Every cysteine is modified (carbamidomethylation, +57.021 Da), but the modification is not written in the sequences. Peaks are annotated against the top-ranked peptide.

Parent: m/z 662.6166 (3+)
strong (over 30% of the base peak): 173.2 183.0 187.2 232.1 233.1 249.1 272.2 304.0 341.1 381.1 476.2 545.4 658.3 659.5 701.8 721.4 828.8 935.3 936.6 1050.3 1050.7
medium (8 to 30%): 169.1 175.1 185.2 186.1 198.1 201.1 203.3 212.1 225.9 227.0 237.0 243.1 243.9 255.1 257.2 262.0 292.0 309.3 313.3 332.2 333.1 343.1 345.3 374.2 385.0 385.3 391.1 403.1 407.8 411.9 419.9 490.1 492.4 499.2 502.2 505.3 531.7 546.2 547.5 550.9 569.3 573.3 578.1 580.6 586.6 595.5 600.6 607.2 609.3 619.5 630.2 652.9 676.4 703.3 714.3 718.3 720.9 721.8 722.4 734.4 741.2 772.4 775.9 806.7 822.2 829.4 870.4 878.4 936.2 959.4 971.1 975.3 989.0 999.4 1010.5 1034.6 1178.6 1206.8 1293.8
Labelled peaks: 175.1 (y1 +R), 272.2 (y2 +P), 385.3 (y3 +I), 545.4 (y4 +C), 658.3 (y5 +L), 878.4 (y7 +GY), 935.3 (y8 +G), 1050.7 (y9 +N[Deamidated]), 1178.6 (y10 +Q), 173.2 (b2 +GD), 304.0 (b3 +M), 936.6 (b8), 721.4 (b13(2+)), 546.2 (y4+i), 659.5 (y5+i), 936.2 (y8+i)
Suggested sequence: GDMMCVNQN[Deamidated]GGYLCIPR
Confidence: tentative

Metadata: Sampled organism(s): Mus musculus. Proteins were proteolysed with trypsin. Fragments were measured at unit resolution, so match them within 0.5 m/z.